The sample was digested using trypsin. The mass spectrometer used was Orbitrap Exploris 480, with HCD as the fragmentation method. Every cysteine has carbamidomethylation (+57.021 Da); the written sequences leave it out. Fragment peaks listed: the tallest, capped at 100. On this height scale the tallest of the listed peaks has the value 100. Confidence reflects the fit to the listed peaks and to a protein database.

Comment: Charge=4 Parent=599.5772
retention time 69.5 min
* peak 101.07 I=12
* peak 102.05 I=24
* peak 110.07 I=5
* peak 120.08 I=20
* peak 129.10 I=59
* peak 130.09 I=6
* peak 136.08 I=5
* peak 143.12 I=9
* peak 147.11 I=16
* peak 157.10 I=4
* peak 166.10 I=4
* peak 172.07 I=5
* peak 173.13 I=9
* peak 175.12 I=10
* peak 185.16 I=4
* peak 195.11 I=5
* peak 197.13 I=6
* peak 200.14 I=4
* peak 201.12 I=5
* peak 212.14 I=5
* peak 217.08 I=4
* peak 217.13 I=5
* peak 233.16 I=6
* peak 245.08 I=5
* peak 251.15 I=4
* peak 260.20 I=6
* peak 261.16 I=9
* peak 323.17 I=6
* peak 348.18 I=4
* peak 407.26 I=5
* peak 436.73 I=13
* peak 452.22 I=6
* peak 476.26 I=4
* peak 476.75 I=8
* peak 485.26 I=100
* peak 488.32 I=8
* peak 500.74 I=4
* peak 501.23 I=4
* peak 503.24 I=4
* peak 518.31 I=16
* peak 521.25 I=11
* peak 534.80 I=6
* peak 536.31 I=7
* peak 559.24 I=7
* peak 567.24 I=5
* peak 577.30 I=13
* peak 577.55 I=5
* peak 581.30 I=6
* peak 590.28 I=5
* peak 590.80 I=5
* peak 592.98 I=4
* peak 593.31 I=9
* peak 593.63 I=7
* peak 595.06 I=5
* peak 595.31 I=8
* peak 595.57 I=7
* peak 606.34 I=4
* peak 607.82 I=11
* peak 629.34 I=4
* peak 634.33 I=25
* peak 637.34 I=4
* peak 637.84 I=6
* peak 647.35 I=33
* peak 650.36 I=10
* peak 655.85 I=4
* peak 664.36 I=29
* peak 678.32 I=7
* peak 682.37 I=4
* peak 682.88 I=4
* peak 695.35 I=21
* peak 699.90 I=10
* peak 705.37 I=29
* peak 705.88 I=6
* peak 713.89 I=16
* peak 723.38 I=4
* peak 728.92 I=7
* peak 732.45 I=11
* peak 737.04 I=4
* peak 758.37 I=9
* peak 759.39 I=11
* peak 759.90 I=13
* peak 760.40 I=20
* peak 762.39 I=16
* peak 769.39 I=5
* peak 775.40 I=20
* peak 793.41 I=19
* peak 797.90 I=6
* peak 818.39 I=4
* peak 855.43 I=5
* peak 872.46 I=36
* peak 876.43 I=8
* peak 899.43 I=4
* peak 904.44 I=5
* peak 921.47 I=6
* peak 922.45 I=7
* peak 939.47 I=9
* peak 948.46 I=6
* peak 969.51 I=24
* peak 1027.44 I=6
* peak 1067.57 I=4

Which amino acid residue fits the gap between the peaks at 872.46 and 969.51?
Here the gap is 97.05, a match for proline (P) with its residue mass of 97.05.

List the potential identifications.
[-17.0265]-QIKNNNPFKFLVPPQESQKR (99%)

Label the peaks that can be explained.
{"101.07": "immonium Q", "102.05": "immonium E", "120.08": "immonium F", "175.12": "y(1)", "195.11": "internal PP", "197.13": "a(2)", "217.08": "internal ES", "233.16": "internal FL-CO", "261.16": "internal FL", "323.17": "internal PPQ", "348.18": "b(6)++", "407.26": "internal LVPP", "436.73": "y(7)++", "476.26": "y(8)-H2O++", "476.75": "y(8)-NH3++", "485.26": "y(8)++", "488.32": "internal KFLV", "518.31": "y(4)", "534.80": "y(9)++", "581.30": "b(5)", "595.31": "precursor-NH3++++", "595.57": "precursor-NH3++++ isotope", "607.82": "b(10)++", "629.34": "y(5)-H2O", "647.35": "y(5)", "655.85": "b(11)-NH3++", "664.36": "b(11)++", "678.32": "b(6)-NH3", "695.35": "b(6)", "713.89": "b(12)++", "728.92": "y(12)++", "758.37": "y(6)-NH3", "775.40": "y(6)", "855.43": "y(7)-NH3", "872.46": "y(7)", "922.45": "b(8)-NH3", "939.47": "b(8)", "969.51": "y(8)", "1067.57": "b(9)"}

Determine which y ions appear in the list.
y1, y4, y5, y6, y7, y8, y9 and y12.

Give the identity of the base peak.
The peak at m/z 485.26 is y(8)++: the last 8 residues (PPQESQKR), charge 2+.

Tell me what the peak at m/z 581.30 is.
The peak at m/z 581.30 is b(5): the first 5 residues (QIKNN), charge 1+.